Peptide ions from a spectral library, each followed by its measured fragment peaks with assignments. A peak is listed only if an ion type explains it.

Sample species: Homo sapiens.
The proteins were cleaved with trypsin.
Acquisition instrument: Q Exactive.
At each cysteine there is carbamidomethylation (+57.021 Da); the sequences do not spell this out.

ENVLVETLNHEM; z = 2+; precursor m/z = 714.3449
- 185.164 / 27 int VL-CO
- 201.124 / 29 int VE-CO
- 213.160 / 24 int VL
- 216.099 / 26 a2
- 226.082 / 170 b2-H2O
- 227.065 / 26 b2-NH3
- 229.118 / 34 int VE
- 244.093 / 393 b2
- 252.108 / 37 int NH
- 267.108 / 53 int HE
- 325.152 / 355 b3-H2O
- 343.162 / 377 b3
- 381.150 / 54 int NHE
- 416.162 / 299 y3
- 438.237 / 116 b4-H2O
- 530.202 / 265 y4
- 744.337 / 230 y6
- 855.367 / 485 y7-H2O
- 873.379 / 648 y7
- 972.443 / 999 y8
Estimated confidence: 99%

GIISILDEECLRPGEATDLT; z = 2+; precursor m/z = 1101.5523
- 201.123 / 10 int IS
- 284.197 / 17 b3
- 353.219 / 103 b4-H2O
- 371.229 / 39 b4
- 466.302 / 75 b5-H2O
- 571.238 / 52 int PGEATD
- 803.375 / 217 y8
- 959.480 / 198 y9
- 1072.562 / 93 y10
- 1232.594 / 228 y11
- 1361.636 / 160 y12
- 1399.727 / 944 b12
- 1490.678 / 274 y13
- 1605.706 / 999 y14
- 1718.788 / 912 y15
- 1918.899 / 274 y17
Estimated confidence: 99%